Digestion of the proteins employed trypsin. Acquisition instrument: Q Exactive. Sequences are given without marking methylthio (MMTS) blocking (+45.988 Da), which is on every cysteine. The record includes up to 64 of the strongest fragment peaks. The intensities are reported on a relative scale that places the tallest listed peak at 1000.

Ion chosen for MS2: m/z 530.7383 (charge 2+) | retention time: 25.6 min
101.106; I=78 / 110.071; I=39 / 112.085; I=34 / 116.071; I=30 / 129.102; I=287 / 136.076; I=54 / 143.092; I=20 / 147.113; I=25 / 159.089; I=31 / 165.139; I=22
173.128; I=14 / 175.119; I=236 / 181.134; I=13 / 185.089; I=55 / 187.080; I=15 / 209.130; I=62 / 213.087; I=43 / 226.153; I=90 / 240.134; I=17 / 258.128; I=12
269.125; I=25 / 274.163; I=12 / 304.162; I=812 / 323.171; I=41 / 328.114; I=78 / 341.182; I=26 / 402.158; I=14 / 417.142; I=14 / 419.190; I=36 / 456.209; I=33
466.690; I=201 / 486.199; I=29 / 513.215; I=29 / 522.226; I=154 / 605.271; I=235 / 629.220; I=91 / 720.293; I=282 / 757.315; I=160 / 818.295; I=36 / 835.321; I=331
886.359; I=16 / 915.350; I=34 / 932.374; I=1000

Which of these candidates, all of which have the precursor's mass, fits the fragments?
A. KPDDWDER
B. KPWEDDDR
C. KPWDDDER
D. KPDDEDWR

The answer is A. Tally of matched b and y ions: 13 for A, 6 for B, 9 for C and 10 for D.

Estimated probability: 99%
Peak identities:
101.106 → a1
159.089 → immonium W
175.119 → y1
209.130 → b2-17
213.087 → internal-PD
226.153 → b2
304.162 → y2
323.171 → b3-18
328.114 → internal-PDD
341.182 → b3
402.158 → y3-17
417.142 → internal-DDW
419.190 → y3
456.209 → b4
466.690 → y7^2+
522.226 → parent-17^2+
605.271 → y4
629.220 → internal-PDDWD
720.293 → y5
757.315 → b6
818.295 → y6-17
835.321 → y6
886.359 → b7
915.350 → y7-17
932.374 → y7